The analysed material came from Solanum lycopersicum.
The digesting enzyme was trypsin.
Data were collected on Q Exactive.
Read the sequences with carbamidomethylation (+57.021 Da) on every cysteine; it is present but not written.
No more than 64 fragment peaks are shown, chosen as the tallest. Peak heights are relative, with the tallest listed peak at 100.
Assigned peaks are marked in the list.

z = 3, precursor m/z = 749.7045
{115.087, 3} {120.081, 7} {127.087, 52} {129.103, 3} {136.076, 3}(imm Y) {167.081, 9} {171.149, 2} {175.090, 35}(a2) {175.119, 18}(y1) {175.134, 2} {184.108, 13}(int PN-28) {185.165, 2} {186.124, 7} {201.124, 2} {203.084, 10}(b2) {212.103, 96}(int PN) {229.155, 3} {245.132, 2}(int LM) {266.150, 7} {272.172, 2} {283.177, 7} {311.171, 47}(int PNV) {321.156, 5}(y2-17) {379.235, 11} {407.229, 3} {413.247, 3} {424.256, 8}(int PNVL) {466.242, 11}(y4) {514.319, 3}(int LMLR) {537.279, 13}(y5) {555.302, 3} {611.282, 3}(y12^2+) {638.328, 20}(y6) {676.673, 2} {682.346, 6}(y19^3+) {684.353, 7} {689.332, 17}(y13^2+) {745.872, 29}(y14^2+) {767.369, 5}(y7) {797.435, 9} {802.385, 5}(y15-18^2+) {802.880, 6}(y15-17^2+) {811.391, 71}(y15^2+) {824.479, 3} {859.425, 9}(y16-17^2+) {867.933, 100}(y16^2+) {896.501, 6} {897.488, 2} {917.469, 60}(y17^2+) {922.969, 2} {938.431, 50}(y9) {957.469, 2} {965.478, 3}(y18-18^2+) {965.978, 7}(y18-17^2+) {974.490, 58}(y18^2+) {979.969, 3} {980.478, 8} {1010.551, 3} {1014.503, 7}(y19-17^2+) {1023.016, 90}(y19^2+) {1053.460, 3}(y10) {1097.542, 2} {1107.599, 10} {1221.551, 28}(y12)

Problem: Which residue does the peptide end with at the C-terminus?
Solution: R, arginine.

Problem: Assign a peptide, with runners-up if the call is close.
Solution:
1. AMPNVLMLRPADGNETAGAYR, probability 99%